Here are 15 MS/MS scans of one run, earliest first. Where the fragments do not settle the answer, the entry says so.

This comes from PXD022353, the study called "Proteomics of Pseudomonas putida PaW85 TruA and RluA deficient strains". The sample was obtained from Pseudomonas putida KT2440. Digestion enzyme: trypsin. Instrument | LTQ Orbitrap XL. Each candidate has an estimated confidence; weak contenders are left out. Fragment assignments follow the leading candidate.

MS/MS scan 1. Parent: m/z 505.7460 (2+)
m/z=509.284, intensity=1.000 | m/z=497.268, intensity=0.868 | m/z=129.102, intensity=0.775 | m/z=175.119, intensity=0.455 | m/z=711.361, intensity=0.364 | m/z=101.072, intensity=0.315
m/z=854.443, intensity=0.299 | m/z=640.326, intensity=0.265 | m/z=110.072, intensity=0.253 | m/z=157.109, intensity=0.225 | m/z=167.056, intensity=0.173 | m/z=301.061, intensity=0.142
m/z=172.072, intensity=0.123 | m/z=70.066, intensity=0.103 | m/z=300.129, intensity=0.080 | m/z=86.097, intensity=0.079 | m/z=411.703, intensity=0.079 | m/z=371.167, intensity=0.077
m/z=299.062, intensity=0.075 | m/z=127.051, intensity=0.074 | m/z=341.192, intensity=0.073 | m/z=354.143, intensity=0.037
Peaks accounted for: 70.066 (imm. P), 101.072 (imm. Q), 110.072 (imm. H), 129.102 (y1-H2O), 172.072 (b2), 300.129 (b3), 341.192 (y3), 354.143 (b4-NH3), 371.167 (b4), 411.703 (y8-NH3++), 509.284 (y5), 640.326 (y6), 711.361 (y7)
Best candidate: GNQAMPAHGK (0.99)
Modifications: none; Matched intensity: 60%; Cleavages seen: 5 of 9; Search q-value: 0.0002; Protein's organism: Pseudomonas putida

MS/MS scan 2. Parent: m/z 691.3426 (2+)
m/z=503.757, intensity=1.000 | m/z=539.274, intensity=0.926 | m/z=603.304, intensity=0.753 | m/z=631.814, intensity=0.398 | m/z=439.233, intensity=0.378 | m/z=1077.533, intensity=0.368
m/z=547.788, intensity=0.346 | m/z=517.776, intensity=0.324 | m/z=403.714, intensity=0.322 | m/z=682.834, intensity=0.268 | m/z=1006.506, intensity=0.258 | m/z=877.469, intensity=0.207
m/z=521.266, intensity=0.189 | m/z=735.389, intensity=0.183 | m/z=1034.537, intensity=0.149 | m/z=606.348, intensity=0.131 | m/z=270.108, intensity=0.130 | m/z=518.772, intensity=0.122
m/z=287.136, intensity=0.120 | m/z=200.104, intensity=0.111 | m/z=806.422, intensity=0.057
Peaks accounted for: 200.104 (QA internal), 287.136 (y3-H2O), 403.714 (b7++), 439.233 (b8++), 503.757 (b9++), 539.274 (b10++), 603.304 (b11++), 606.348 (b5), 631.814 (b12++), 682.834 (p-NH3++), 735.389 (b6), 806.422 (b7), 877.469 (b8), 1006.506 (b9), 1077.533 (b10)
Best candidate: LRQAHEAAEAQGT (0.99)
Modifications: none; Matched intensity: 81%; Cleavages seen: 8 of 12; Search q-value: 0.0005; Protein's organism: Pseudomonas putida

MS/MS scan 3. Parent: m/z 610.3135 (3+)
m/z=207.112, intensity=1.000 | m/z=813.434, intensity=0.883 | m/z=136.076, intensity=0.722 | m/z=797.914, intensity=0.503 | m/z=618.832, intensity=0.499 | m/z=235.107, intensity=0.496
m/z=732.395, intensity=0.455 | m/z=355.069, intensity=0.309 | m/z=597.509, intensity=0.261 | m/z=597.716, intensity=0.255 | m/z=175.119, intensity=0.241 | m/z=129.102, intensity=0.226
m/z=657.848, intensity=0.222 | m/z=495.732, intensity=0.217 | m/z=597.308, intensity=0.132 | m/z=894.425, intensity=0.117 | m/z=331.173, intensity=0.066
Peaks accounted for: 136.076 (imm. Y), 175.119 (y1), 207.112 (a2), 235.107 (b2), 618.832 (y10++), 732.395 (y12++), 797.914 (y13++), 813.434 (y6)
Best candidate: AYMNIASHKPQIHYR (0.90)
Modifications: none; Matched intensity: 73%; Cleavages seen: 5 of 14; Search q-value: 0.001; Protein's organism: Pseudomonas putida

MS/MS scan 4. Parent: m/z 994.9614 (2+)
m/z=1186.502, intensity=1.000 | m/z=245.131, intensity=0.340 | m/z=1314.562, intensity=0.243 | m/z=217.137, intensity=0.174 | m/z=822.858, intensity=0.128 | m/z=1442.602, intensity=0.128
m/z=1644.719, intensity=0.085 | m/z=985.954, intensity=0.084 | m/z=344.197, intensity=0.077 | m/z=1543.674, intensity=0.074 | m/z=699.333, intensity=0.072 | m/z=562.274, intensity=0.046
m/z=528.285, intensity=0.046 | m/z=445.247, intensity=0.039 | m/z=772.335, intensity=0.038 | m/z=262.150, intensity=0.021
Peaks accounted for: 217.137 (a2), 245.131 (b2), 262.150 (y2), 344.197 (b3), 445.247 (b4), 528.285 (b5-H2O), 562.274 (y4), 699.333 (y5), 772.335 (y12++), 822.858 (y13++), 985.954 (p-NH3++), 1186.502 (y9), 1314.562 (y10), 1442.602 (y11), 1543.674 (y12), 1644.719 (y13)
Best candidate: MLVTTQQPTC[Carbamidomethyl]EHNWSR selected as M+1 (0.90)
Modifications: carbamidomethylation on C10; Matched intensity: 100%; Cleavages seen: 9 of 15

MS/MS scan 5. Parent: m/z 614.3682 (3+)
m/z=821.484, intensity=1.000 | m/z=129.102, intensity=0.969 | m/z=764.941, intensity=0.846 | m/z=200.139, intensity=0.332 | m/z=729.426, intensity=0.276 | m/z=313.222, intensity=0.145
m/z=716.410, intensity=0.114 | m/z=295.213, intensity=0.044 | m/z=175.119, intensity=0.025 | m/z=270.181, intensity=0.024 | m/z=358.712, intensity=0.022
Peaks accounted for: 175.119 (y1), 200.139 (b2), 295.213 (b3-H2O), 313.222 (b3), 358.712 (y6++), 716.410 (y6), 729.426 (y13++), 764.941 (y14++), 821.484 (y15++)
Best candidate: AKIAGFRPGKVPMTVIR (0.90)
Modifications: none; Matched intensity: 74%; Cleavages seen: 5 of 16; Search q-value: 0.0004; Protein's organism: Pseudomonas putida

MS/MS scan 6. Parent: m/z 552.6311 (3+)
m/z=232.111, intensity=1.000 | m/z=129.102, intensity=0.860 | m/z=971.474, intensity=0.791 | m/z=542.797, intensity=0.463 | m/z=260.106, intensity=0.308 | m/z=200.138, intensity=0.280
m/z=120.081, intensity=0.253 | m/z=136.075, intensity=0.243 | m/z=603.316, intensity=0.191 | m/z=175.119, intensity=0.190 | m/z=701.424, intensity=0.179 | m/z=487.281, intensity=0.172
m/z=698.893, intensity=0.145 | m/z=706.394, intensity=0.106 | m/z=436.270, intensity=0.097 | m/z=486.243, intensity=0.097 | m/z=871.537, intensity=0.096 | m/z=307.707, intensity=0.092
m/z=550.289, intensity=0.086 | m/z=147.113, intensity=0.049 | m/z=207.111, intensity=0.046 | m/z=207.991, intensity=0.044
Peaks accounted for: 175.119 (y1), 200.138 (AK internal), 232.111 (a2), 260.106 (b2), 486.243 (y9++), 550.289 (y10++), 698.893 (y13++), 971.474 (y9)
Best candidate: C[Carbamidomethyl]VLLAKPEDVDAVAR (0.90)
Modifications: carbamidomethylation on C1; Matched intensity: 50%; Cleavages seen: 4 of 14; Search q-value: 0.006; Protein's organism: Pseudomonas putida

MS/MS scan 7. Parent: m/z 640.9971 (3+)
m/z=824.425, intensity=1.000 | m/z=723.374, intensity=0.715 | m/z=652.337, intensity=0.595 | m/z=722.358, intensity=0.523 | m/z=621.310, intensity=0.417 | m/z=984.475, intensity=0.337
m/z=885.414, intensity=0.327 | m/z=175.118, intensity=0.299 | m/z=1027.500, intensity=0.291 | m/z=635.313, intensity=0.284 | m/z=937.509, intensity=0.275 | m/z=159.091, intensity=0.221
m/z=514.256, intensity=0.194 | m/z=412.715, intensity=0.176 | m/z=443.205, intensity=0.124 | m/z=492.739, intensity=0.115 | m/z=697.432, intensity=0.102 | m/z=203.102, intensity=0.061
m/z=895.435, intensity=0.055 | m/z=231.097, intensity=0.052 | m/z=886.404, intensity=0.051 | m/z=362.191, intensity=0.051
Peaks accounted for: 175.118 (y1), 362.191 (y6++), 412.715 (y7++), 443.205 (b7++), 492.739 (b8++), 635.313 (p-NH3+++), 652.337 (y5), 723.374 (y6), 824.425 (y7), 885.414 (b7), 937.509 (y8), 984.475 (b8)
Best candidate: KHDIDFEVLTAGEYKR (0.90)
Modifications: none; Matched intensity: 69%; Cleavages seen: 6 of 15; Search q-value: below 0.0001; Protein's organism: Pseudomonas putida

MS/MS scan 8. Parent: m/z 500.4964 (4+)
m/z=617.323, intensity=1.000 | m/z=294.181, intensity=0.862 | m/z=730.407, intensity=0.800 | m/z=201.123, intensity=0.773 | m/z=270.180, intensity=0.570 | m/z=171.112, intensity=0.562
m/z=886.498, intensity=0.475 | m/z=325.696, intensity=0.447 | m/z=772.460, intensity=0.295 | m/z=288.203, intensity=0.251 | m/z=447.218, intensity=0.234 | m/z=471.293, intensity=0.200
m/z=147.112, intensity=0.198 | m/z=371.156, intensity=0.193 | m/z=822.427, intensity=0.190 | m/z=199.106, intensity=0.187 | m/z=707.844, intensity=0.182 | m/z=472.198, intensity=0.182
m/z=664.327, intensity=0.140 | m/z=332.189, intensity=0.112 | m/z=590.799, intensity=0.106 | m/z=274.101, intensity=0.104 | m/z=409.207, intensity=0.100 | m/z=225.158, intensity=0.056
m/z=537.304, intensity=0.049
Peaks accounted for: 147.112 (y1), 171.112 (a2), 199.106 (b2), 274.101 (TGD internal), 294.181 (y2), 325.696 (y5++), 371.156 (PTGD internal), 409.207 (y3), 472.198 (b5), 537.304 (y4), 590.799 (y10++), 664.327 (y11++), 707.844 (y12++), 822.427 (y7)
Best candidate: TPTGDLSFDDKGDLKDFK (0.99)
Modifications: none; Matched intensity: 42%; Cleavages seen: 11 of 17; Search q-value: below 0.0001; Protein's organism: Pseudomonas putida

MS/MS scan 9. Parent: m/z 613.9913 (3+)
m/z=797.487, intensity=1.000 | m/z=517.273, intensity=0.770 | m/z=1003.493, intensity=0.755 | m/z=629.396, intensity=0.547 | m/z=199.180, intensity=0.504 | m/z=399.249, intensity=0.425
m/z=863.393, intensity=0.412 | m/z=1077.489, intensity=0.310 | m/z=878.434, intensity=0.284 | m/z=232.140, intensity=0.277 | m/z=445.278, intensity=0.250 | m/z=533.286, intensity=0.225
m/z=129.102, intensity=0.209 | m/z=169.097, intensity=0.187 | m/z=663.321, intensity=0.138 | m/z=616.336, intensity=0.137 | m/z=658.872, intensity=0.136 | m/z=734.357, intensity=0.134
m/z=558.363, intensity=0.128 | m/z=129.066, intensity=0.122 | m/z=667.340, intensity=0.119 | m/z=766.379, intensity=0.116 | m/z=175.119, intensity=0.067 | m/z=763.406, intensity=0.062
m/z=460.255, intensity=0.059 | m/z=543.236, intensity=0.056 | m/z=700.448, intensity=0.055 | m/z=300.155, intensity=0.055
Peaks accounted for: 129.066 (b2), 129.102 (y1-H2O), 300.155 (ALD internal), 399.249 (y8++), 445.278 (y4), 543.236 (b6), 558.363 (y5), 629.396 (y6), 700.448 (y7), 797.487 (y8)
Best candidate: GAEDAVALDSNPAAIANLK (0.90)
Modifications: none; Matched intensity: 38%; Cleavages seen: 7 of 18; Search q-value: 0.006; Protein's organism: Pseudomonas putida

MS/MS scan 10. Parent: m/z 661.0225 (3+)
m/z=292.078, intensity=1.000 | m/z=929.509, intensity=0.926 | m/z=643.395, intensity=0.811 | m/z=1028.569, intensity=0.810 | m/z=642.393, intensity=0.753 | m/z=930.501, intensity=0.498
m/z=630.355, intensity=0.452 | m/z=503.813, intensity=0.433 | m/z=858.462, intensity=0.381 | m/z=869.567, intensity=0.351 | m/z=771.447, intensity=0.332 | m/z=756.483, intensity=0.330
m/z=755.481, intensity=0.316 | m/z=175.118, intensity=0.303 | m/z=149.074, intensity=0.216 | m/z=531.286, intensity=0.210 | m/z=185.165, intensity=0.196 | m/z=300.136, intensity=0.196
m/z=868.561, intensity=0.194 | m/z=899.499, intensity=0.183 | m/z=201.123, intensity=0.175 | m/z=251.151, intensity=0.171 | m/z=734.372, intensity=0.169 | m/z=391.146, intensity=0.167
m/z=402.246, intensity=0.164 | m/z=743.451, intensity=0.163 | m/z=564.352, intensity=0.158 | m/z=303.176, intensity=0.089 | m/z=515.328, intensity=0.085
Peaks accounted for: 175.118 (y1), 303.176 (y2), 402.246 (y3), 515.328 (y4), 643.395 (y5), 771.447 (y6), 899.499 (y7)
Best candidate: QQLQDEIGGLQQQLVQR (0.90)
Modifications: none; Matched intensity: 19%; Cleavages seen: 7 of 16; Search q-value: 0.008; Protein's organism: Pseudomonas putida

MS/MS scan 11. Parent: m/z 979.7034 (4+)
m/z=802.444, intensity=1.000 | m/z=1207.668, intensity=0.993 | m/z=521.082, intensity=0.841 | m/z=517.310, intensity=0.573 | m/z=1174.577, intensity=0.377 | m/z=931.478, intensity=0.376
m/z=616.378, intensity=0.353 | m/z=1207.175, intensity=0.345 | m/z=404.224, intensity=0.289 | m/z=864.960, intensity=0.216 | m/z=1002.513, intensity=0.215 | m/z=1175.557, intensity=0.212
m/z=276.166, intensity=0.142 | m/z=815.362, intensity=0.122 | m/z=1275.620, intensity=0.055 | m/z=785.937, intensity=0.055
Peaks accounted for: 276.166 (y2), 404.224 (y3), 517.310 (y4), 616.378 (y5), 802.444 (y7), 815.362 (b14-H2O++), 931.478 (y8), 1002.513 (y9)
Best candidate: FSQYLLDSDKGYETVM[Oxidation]QMGQTTSTADAEGEVLQTR (0.30) or FSQYLLDSDKGYETVMQM[Oxidation]GQTTSTADAEGEVLQTR (0.30)
These differ only in where the modification sits.

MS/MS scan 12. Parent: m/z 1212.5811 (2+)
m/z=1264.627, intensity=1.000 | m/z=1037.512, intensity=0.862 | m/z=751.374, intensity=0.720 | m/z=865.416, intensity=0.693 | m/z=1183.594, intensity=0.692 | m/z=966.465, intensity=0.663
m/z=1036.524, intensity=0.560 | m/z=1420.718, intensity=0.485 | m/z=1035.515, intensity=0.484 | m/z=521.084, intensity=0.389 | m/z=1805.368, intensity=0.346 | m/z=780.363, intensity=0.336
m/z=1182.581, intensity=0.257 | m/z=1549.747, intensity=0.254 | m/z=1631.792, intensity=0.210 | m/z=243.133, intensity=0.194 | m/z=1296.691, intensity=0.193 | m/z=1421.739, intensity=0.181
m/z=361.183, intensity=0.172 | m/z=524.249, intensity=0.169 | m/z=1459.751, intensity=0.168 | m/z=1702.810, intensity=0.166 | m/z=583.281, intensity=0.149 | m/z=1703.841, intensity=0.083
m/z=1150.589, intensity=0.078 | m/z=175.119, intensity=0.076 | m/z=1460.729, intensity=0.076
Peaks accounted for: 175.119 (y1), 243.133 (b2), 361.183 (y3), 524.249 (y4), 780.363 (y7), 966.465 (y9), 1037.512 (y10), 1150.589 (y11), 1264.627 (y12), 1420.718 (y14), 1549.747 (y15)
Best candidate: ELLFENEEGVNLASVNAAYGER (0.99)
Modifications: none; Matched intensity: 44%; Cleavages seen: 11 of 21; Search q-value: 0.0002; Protein's organism: Pseudomonas putida

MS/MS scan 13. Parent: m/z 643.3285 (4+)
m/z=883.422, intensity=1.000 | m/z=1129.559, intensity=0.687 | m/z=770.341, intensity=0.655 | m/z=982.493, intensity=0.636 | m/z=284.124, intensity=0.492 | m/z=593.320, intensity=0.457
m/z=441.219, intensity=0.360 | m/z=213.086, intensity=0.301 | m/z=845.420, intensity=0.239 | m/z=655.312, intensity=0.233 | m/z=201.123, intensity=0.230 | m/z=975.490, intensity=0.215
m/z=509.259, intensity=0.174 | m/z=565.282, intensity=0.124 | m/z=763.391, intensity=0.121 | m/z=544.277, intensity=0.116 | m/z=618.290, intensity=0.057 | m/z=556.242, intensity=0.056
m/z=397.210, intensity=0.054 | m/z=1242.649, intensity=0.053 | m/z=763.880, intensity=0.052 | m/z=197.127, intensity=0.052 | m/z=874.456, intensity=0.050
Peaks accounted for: 201.123 (b2), 213.086 (PD internal), 284.124 (PDA internal), 397.210 (LPDA internal), 441.219 (y3), 509.259 (y13+++), 544.277 (PDALF internal), 556.242 (y4), 565.282 (y9++), 655.312 (y5), 763.391 (y13++), 770.341 (y6), 883.422 (y7), 982.493 (y8), 1129.559 (y9), 1242.649 (y10)
Best candidate: SLGGIKDM[Oxidation]GGLPDALFVIDVDHER (0.90)
Modifications: oxidation on M8; Matched intensity: 83%; Cleavages seen: 10 of 23; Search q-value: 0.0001; Protein's organism: Pseudomonas putida

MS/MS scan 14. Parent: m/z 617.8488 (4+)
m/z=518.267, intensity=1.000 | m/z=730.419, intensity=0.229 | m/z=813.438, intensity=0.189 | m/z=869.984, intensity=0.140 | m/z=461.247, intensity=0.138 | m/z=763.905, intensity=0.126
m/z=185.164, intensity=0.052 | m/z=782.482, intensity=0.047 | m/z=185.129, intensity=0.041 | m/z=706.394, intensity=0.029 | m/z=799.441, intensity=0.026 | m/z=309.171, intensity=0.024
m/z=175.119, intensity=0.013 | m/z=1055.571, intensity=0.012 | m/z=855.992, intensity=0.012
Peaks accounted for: 175.119 (y1), 185.129 (b2), 309.171 (y6++), 461.247 (y4), 518.267 (y5), 706.394 (b14++), 730.419 (y7), 763.905 (b15++), 782.482 (b8), 813.438 (b16++), 869.984 (b17++), 1055.571 (b11)
Best candidate: IALKDAGIDASKIDDVILVGGQTR (0.90)
Modifications: none; Matched intensity: 96%; Cleavages seen: 11 of 23; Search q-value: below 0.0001; Protein's organism: Pseudomonas putida

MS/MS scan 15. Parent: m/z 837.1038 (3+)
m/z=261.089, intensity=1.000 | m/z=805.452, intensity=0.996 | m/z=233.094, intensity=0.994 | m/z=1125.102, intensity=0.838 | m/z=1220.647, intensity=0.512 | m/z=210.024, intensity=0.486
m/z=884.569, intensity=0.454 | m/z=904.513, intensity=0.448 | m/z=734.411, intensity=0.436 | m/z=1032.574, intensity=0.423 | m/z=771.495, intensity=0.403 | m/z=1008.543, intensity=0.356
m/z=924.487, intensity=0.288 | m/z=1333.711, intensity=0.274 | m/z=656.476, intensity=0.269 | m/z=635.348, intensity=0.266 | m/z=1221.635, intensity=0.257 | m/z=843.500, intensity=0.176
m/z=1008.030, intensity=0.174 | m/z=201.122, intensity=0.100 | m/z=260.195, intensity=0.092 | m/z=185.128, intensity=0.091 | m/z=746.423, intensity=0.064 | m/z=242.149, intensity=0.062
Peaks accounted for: 185.128 (LA internal), 233.094 (a2), 260.195 (y2), 261.089 (b2), 656.476 (y6), 771.495 (y7), 843.500 (y16++), 884.569 (y8), 1125.102 (y21++)
Best candidate: MESFDVDTGGKDLMVLDVLALIK (0.90)
Modifications: none; Matched intensity: 46%; Cleavages seen: 6 of 22; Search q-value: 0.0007; Protein's organism: Pseudomonas putida